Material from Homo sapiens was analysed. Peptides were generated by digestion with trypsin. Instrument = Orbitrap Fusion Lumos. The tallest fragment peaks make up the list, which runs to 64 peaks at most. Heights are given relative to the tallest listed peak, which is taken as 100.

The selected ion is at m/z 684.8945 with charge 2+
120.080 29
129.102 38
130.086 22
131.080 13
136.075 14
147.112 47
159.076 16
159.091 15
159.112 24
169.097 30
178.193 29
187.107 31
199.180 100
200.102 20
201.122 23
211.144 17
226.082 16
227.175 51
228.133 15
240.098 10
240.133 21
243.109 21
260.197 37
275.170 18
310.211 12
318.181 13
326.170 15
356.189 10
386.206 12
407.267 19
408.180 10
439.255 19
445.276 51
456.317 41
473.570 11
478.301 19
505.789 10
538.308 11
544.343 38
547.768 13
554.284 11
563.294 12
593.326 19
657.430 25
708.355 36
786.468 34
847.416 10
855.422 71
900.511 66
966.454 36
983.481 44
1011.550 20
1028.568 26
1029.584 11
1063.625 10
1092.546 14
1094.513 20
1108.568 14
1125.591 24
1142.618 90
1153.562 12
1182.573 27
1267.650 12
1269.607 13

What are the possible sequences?
ILNQNELVNALK
Probability correct: 99%

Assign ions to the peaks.
129.102 is y1-H2O, 130.086 is y1-NH3, 147.112 is y1, 199.180 is a2, 227.175 is b2, 228.133 is internal LN, 243.109 is internal NQ, 260.197 is y2, 356.189 is internal LNQ, 445.276 is y4, 505.789 is y9-H2O++, 544.343 is y5, 563.294 is y10-NH3++, 657.430 is y6, 786.468 is y7, 900.511 is y8, 1011.550 is y9-NH3, 1028.568 is y9, 1125.591 is y10-NH3, 1142.618 is y10
Likely also present: VSAQQFDDAFLK (2+, m/z 684.84): 187.107 is b2, 407.267 is y3, 478.301 is y4, 593.326 is y5, 708.355 is y6, 855.422 is y7, 983.481 is y8, 1182.573 is y10, 1269.607 is y11